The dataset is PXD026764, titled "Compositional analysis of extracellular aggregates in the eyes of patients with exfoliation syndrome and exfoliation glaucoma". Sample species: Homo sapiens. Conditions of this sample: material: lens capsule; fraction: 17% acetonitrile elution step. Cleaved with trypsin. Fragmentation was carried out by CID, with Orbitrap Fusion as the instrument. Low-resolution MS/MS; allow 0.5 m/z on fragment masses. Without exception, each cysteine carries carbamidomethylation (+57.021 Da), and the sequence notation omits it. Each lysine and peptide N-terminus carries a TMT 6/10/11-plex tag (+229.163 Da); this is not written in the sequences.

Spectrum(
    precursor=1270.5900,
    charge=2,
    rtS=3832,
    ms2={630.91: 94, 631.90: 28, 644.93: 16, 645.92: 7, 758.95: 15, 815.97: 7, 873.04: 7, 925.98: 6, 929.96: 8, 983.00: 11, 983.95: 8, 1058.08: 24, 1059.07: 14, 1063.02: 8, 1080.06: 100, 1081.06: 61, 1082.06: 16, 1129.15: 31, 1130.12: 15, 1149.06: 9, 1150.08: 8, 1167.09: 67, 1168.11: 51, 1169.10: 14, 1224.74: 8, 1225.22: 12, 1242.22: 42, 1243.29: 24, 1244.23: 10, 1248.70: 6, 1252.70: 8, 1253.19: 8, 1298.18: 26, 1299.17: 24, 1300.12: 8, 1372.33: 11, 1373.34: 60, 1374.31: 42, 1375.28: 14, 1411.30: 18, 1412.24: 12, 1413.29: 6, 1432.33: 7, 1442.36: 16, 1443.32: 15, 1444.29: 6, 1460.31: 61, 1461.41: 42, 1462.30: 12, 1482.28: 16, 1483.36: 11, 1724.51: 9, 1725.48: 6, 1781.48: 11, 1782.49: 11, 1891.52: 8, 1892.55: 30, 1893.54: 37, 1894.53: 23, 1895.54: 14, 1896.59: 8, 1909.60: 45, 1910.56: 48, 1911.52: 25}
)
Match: TGAGDQGGGQALMSPGSCLEDFR
Reliability: 99%
Competing matches: none found
Modified residues: only the fixed ones | Chemical formula: C101[13C]4H167N30[15N]O38S2 | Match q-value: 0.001 | Neutral mass: 2539.165 Da
Peak identities: b5 (630.91) | b5 isotope (631.90) | b6 (758.95) | b7 (815.97) | b8 (873.04) | y7 (925.98) | b9 (929.96) | y8 (983.00) | y8 isotope (983.95) | b10 (1058.08) | b10 isotope (1059.07) | y9-NH3 (1063.02) | y9 (1080.06) | y9 isotope (1081.06) | b11 (1129.15) | b11 isotope (1130.12) | y10-H2O (1149.06) | y10 (1167.09) | y10 isotope (1168.11) | b12-NH3 (1225.22) | b12 (1242.22) | b12 isotope (1243.29) | y11 (1298.18) | y11 isotope (1299.17) | b13 (1373.34) | b13 isotope (1374.31) | y12 (1411.30) | y12 isotope (1412.24) | a14 (1432.33) | b14-H2O (1442.36) | b14 (1460.31) | b14 isotope (1461.41) | y13 (1482.28) | y13 isotope (1483.36) | y16 (1724.51) | y16 isotope (1725.48) | y17 (1781.48) | y17 isotope (1782.49) | y18-H2O (1891.52) | y18 (1909.60) | y18 isotope (1910.56)